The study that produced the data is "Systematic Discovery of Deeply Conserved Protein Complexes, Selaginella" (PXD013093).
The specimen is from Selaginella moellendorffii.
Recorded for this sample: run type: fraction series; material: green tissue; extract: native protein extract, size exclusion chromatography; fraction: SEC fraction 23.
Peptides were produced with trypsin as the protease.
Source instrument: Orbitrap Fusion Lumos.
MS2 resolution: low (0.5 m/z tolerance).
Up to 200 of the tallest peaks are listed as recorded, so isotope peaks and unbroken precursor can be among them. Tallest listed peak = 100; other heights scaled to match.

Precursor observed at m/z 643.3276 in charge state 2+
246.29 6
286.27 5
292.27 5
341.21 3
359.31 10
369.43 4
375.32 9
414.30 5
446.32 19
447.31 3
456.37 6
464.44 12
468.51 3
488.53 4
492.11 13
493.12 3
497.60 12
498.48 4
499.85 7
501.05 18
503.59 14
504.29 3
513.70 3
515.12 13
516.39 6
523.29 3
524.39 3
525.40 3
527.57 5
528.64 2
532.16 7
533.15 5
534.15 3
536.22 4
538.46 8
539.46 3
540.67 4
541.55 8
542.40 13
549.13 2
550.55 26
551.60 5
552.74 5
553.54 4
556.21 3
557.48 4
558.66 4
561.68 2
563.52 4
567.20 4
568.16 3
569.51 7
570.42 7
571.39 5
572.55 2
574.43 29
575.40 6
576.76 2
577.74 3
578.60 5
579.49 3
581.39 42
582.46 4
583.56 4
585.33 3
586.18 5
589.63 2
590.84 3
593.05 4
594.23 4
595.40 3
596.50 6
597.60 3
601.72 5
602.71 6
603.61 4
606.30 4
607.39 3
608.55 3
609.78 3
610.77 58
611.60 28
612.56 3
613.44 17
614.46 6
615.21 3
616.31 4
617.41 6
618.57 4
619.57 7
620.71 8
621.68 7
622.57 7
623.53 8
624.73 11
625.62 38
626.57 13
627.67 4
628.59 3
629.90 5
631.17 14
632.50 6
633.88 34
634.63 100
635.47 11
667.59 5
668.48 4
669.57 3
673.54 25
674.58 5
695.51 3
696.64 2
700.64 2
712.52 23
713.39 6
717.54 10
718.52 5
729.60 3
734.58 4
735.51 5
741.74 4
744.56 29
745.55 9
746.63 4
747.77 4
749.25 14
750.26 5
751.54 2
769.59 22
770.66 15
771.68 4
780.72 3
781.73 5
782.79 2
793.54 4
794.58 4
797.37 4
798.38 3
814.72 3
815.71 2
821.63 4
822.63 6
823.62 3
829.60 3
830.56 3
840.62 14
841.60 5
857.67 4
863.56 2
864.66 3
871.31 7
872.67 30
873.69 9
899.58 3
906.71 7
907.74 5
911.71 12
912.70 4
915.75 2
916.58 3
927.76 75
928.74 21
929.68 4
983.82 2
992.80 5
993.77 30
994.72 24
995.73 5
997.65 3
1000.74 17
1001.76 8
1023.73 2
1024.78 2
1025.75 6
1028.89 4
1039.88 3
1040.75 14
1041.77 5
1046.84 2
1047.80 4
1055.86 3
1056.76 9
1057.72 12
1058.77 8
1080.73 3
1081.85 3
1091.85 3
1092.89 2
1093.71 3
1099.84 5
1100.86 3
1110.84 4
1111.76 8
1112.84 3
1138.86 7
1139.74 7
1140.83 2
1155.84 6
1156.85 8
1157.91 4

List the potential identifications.
DAVQQAVQAEAR (prob. 99%)

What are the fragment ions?
634.63 precursor-H2O++, 872.67 y8+, 744.56 y7+, 574.43 y5+, 550.55 y10++, 673.54 y6+, 712.52 b7+, 446.32 y4+, 501.05 y9++, 1000.74 y9+, 613.44 b6+, 1040.75 b10+, 840.62 b8+, 542.40 b5+, 911.71 b9+, 745.55 y7+ M+1, 873.69 y8+ M+1, 375.32 y3+, 1001.76 y9+ M+1, 1111.76 b11+, 713.39 b7+ M+1, 575.40 y5+ M+1, 614.46 b6+ M+1, 246.29 y2+, 286.27 b3+, 1041.77 b10+ M+1, 841.60 b8+ M+1, 674.58 y6+ M+1, 414.30 b4+, 912.70 b9+ M+1, 524.39 b5-H2O+, 695.51 b7-NH3+, 1112.84 b11+ M+1, 447.31 y4+ M+1, 1093.71 b11-H2O+

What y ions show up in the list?
y2, y3, y4, y5, y6, y7, y8, y9 and y10.

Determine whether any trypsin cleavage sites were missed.
None present.

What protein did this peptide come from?
Peroxidase (SELMODRAFT_102433, D8RVY2), residues 38 to 49.

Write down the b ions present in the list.
b3, b4, b5, b6, b7, b8, b9, b10 and b11.